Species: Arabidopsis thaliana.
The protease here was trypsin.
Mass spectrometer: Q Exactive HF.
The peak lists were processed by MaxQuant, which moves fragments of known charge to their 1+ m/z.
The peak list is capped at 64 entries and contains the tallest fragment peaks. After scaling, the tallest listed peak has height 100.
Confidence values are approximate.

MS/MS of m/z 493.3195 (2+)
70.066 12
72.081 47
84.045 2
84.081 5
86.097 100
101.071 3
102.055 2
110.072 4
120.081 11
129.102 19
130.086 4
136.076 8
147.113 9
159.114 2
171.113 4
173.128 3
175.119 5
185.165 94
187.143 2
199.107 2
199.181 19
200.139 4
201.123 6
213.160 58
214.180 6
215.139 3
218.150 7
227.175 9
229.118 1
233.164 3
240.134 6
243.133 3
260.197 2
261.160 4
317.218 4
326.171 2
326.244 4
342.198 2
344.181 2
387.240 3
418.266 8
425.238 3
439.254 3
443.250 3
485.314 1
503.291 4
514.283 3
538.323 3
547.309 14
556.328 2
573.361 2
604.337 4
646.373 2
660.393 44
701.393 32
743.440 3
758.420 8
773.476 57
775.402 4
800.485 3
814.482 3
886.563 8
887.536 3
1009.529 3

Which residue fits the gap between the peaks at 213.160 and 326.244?
The spacing comes out at 113.084. That corresponds to leucine or isoleucine (L/I), residue mass 113.084.

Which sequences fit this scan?
1. VLILETVAK [99%]

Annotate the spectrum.
y1 147.113
y2 218.150
y3 317.218
y4 418.266
y5 547.309
y6 660.393
y7 773.476
y7++ 387.240
y8 886.563
b2 213.160
b3 326.244
y1-H2O 129.102
y1-NH3 130.086
y2-H2O 200.139
y2-NH3 201.123
a2 185.165
internal VA 171.113
internal LI-CO 199.181
internal LE-CO 215.139
internal LI 227.175
internal LE 243.133
internal LET-H2O 326.171
internal LET 344.181
internal LETV 443.250
imm(V) 72.081
imm(E-H2O) 84.045
imm(K-NH3) 84.081
imm(L/I) 86.097
imm(E) 102.055

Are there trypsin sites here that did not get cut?
Missed sites: 0.

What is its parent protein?
Sister chromatid cohesion protein PDS5 homolog A (PDS5A, B6EUB3), residues 124 to 132; the same sequence is also encoded elsewhere (other genes: 4).

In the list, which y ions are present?
y1, y2, y3, y4, y5, y6, y7 and y8.

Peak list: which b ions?
b2 and b3.